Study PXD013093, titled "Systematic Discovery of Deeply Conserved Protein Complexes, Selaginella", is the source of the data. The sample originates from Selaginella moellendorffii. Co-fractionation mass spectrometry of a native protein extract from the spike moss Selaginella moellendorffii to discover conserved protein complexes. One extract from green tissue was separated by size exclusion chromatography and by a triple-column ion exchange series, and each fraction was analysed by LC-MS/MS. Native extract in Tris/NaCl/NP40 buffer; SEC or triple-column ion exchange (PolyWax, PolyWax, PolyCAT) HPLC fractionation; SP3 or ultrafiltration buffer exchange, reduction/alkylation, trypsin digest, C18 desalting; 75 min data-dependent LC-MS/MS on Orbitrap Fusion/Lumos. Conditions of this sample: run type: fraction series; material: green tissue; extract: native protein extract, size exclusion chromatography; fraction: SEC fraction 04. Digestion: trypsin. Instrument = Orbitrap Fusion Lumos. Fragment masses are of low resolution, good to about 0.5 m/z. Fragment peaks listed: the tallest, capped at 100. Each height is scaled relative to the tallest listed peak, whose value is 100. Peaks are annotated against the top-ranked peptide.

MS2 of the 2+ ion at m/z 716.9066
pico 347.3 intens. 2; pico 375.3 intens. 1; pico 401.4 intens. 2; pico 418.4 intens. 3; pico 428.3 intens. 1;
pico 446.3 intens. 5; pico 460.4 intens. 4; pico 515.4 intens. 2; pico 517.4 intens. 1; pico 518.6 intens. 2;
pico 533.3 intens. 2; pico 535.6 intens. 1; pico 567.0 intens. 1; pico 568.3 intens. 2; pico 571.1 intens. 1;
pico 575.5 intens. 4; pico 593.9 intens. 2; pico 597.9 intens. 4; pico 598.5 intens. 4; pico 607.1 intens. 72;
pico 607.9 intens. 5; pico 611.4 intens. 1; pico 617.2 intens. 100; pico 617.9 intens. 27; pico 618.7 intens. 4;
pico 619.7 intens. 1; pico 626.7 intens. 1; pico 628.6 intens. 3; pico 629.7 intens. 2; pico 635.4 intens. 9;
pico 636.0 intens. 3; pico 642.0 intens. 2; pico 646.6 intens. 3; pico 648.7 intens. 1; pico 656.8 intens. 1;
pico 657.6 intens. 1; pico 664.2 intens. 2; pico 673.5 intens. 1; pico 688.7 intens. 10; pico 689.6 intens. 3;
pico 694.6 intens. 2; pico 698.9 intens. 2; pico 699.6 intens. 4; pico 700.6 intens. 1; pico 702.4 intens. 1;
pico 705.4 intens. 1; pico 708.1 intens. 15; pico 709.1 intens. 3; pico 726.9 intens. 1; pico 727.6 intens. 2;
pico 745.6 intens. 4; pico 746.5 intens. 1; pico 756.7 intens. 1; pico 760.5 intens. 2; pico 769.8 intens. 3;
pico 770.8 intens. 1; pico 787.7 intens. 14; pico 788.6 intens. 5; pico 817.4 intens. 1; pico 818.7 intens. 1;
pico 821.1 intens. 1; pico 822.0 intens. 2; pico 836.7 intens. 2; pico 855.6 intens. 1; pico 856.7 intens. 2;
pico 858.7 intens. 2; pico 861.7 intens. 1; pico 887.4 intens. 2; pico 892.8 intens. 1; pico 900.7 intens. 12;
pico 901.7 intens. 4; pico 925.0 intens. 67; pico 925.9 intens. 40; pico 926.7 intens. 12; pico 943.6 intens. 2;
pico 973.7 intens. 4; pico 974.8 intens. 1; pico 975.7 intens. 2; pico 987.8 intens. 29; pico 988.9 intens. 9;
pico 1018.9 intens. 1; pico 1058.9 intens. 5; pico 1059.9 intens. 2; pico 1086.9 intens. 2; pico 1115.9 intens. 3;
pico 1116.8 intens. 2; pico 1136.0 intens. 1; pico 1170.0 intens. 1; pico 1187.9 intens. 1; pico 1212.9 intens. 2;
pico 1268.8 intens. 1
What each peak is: 418.4 a5, 446.3 b5, 460.4 y4, 515.4 b6-18, 575.5 y5, 607.1 y12^2+, 628.6 b7-18, 635.4 y13^2+, 646.6 b7, 688.7 y6, 689.6 y6 13C, 708.1 parent-18^2+, 727.6 b8-18, 745.6 b8, 746.5 b8 13C, 787.7 y7, 788.6 y7 13C, 900.7 y8, 901.7 y8 13C, 973.7 b10, 974.8 b10 13C, 987.8 y9, 988.9 y9 13C, 1058.9 y10, 1059.9 y10 13C, 1115.9 y11, 1116.8 y11 13C
Peptide call: YGPGASLVIDLTVK
Probability correct: 99%
Theoretical neutral mass: 1431.7973 Da; Mass error: +0.9 ppm; Explained intensity: 40%; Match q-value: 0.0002; Neutral mass: 1431.799 Da; Order taken from the database: L11-K14